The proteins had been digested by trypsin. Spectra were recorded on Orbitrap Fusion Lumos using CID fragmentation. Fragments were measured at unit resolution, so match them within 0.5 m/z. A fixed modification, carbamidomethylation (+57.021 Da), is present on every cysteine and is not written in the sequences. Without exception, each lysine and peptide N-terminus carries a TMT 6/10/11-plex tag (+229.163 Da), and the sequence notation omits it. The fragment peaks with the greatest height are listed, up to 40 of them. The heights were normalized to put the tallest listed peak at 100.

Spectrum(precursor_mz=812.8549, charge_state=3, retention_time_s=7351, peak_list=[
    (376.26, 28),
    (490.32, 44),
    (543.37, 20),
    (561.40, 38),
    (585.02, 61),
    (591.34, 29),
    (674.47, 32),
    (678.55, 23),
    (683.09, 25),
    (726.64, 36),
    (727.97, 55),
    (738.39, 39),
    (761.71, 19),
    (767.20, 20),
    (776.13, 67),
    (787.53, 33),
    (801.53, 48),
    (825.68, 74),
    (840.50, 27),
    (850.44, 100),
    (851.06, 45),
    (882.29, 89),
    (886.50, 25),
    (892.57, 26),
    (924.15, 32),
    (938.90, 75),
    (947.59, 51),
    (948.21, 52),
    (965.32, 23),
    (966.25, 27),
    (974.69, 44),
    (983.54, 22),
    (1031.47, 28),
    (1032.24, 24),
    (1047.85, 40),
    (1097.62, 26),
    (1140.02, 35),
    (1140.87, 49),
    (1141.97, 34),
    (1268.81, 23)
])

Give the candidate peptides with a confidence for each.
{"LSLPNGKPVSVVLLANK": "99%"}

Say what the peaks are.
882.29 is b13^2, 938.90 is b14^2, 825.68 is b12^2, 776.13 is b11^2, 585.02 is b7^2, 947.59 is y14^2, 490.32 is y2, 1047.85 is y16^2, 561.40 is y3, 726.64 is b10^2, 787.53 is y5, 674.47 is y4, 376.26 is y1, 1031.47 is b16^2, 683.09 is b9^2, 886.50 is y6, 965.32 is b15-H2O^2, 1268.81 is y10, 767.20 is b11-H2O^2, 543.37 is b3 or y3-H2O